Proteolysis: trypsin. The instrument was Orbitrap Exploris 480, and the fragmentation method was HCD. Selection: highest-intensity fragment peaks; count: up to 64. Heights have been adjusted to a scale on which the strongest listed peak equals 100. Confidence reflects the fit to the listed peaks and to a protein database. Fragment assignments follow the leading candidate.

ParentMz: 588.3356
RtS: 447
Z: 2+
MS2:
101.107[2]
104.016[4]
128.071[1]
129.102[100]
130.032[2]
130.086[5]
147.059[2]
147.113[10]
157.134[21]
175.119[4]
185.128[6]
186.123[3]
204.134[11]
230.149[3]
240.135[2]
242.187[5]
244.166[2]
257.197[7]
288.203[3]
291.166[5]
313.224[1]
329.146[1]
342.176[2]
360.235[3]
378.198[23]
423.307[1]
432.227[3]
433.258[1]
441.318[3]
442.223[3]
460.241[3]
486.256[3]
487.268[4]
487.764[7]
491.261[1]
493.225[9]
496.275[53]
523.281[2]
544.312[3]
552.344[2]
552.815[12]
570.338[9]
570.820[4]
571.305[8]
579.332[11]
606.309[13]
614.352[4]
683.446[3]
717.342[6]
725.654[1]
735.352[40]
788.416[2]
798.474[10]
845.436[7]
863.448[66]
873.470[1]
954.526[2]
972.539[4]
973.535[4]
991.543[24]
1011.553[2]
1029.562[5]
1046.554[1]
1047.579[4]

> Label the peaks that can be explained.
147.113 [y1], 204.134 [y2], 291.166 [y3], 378.198 [y4], 493.225 [y5], 606.309 [y6], 735.352 [y7], 863.448 [y8], 432.227 [y8 2+], 991.543 [y9], 496.275 [y9 2+], 552.815 [y10 2+], 185.128 [b2], 313.224 [b3], 441.318 [b4], 683.446 [b6], 798.474 [b7], 972.539 [b9], 1029.562 [b10], 129.102 [y1-H2O], 130.086 [y1-NH3], 186.123 [y2-H2O], 717.342 [y7-H2O], 845.436 [y8-H2O], 973.535 [y9-H2O], 487.268 [y9-H2O 2+], 487.764 [y9-NH3 2+], 423.307 [b4-H2O], 954.526 [b9-H2O], 1011.553 [b10-H2O], 157.134 [a2], 579.332 [precursor-H2O 2+], 242.187 [internal-LK], 257.197 [internal-KK], 486.256 [internal-KELD], 101.107 [imm. K]

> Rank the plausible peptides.
ALKKELDSSGK
Estimated probability: 99%